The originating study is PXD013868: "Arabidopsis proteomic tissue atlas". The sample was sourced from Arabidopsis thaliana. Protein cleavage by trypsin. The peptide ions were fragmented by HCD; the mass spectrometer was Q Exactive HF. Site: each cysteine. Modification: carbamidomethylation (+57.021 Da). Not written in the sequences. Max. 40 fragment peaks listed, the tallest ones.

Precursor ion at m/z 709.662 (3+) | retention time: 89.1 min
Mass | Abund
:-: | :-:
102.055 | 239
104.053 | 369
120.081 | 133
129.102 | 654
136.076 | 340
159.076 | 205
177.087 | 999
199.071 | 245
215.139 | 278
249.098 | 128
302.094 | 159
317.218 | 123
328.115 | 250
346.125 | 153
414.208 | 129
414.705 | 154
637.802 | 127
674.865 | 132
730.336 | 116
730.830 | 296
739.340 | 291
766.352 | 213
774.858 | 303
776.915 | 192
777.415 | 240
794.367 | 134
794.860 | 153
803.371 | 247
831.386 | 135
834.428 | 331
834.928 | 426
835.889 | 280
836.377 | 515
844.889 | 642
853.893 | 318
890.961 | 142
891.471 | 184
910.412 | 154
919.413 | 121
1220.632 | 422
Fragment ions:
ion	m/z
y2+	177.087
y9+	836.377
y16++	831.386
b13++	739.340
b14++	774.858
b15++	803.371
b16++	853.893
b17++	919.413
y2-H2O+	159.076
b2-NH3+	249.098
b7-H2O++	414.208
b7-NH3++	414.705
b13-H2O++	730.336
b13-NH3++	730.830
b14-NH3++	766.352
b15-H2O++	794.367
b15-NH3++	794.860
b16-H2O++	844.889
b17-H2O++	910.412
internal-IT	215.139
imm(E)	102.055
imm(M)	104.053
Proposed peptides:
1. QHSLLHEIMSDEGAGTMITG 90%
Modified residues: none
Calculated mass: 2125.9772 Da
Explained intensity: 58%
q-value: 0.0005
Order taken from the database: Q1-L4, L5-D11, E12-G13, T19-G20